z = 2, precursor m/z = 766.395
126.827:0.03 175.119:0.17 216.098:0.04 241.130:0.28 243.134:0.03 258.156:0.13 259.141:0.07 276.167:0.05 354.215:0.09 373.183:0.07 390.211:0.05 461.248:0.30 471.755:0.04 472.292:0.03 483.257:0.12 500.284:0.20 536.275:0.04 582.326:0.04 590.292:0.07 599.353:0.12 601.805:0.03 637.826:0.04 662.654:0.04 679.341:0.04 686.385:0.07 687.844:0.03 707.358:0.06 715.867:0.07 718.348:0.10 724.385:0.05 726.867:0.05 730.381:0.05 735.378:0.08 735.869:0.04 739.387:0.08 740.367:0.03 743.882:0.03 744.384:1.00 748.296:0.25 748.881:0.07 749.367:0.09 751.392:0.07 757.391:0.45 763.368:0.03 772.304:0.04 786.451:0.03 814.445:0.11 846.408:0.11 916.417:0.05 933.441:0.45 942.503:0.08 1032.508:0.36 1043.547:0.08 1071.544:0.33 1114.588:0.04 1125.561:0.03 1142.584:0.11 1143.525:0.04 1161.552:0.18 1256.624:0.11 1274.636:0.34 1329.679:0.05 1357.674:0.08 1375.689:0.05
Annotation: y1 (175.119), y2 (276.167), y3 (390.211), y4 (461.248), y5 (590.292), y6 (718.348), y7 (846.408), y8 (933.441), y9 (1032.508), y10 (1161.552), y11 (1274.636), y11^2+ (637.826), y12^2+ (715.867), b2 (258.156), b4 (500.284), b5 (599.353), b6 (686.385), b7 (814.445), b8 (942.503), b8^2+ (471.755), b9 (1071.544), b9^2+ (536.275), b10 (1142.584), b11 (1256.624), b12 (1357.674), b12^2+ (679.341), y2-NH3 (259.141), y3-NH3 (373.183), y8-NH3 (916.417), y12-NH3^2+ (707.358), b2-NH3 (241.130), b3-NH3 (354.215), b4-NH3 (483.257), b5-NH3 (582.326), b10-NH3 (1125.561), a4 (472.292), a7 (786.451), a9 (1043.547), a10 (1114.588), a12 (1329.679), p-H2O^2+ (757.391), internal SQ (216.098), internal LE (243.134)
Leading candidate: TRLEVSQQEANTR
Assignment confidence: very high
Matched intensity: 71%; From protein: peptidylprolyl isomerase (KIW84_070097, A0A9D4ZTX9); Position in protein: 112-124; Taxon: Pisum sativum; Residues the ladder does not order: none

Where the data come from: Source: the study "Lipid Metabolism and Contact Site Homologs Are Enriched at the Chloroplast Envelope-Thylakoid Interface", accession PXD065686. The sample derives from Lathyrus oleraceus. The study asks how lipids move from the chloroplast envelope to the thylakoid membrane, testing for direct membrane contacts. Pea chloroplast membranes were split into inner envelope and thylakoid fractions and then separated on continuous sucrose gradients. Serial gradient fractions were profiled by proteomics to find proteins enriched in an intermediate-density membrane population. Recorded for this sample: material: chloroplast membrane fraction; extract: sucrose gradient membrane fraction, in-gel tryptic digest. For digestion, trypsin was used. Spectrometer: Orbitrap Eclipse.